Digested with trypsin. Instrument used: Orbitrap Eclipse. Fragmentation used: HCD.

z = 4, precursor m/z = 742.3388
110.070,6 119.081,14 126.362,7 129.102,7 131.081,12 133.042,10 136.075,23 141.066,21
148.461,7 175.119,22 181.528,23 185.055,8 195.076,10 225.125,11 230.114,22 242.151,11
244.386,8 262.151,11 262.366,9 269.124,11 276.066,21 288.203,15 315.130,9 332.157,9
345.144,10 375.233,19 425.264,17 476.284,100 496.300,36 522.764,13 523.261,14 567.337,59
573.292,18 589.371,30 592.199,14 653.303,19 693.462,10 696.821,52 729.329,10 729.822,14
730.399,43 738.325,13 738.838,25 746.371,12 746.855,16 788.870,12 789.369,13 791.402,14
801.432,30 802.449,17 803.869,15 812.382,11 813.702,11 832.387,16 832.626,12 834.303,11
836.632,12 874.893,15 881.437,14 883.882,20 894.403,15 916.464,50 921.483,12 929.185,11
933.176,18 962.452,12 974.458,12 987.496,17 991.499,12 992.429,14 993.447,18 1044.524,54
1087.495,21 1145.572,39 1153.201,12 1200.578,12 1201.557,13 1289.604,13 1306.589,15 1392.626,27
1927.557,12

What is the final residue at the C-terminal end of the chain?
Residue: arginine (R).

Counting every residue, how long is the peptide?
Number of residues: 26.

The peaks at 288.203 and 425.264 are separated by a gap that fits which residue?
Gap 137.061: histidine (H), residue mass 137.059.

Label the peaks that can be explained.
{"y1": 175.12, "y2": 288.20, "y3": 425.26, "y4": 496.30, "y5": 567.34, "y6": 730.40, "y7": 801.43, "y8": 916.46, "y9": 987.50, "y10": 1044.52, "y10 2+": 522.76, "y11": 1145.57, "y11 2+": 573.29, "y12 2+": 653.30, "y13": 1392.63, "y13 2+": 696.82, "y15 2+": 803.87, "y16 2+": 883.88, "b9": 1087.50, "b10": 1200.58, "b12 2+": 738.33, "b2-H2O": 141.07, "b3-H2O": 269.12, "a2": 131.08, "int. TQ": 230.11, "int. QL": 242.15, "int. C(cam)D": 276.07, "int. GADA": 315.13, "imm(H)": 110.07, "imm(C(cam))": 133.04, "imm(Y)": 136.08, "y10 2+ M+1": 523.26}

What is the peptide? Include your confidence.
GTQNQLRC(cam)ELC(cam)DVSC(cam)TGADAYAAHIR
Certainty: near certain

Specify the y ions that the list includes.
y1, y2, y3, y4, y5, y6, y7, y8, y9, y10, y11, y12, y13, y15 and y16.

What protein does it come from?
Zinc finger RNA-binding protein (ZFR, Q96KR1), residues 377 to 402.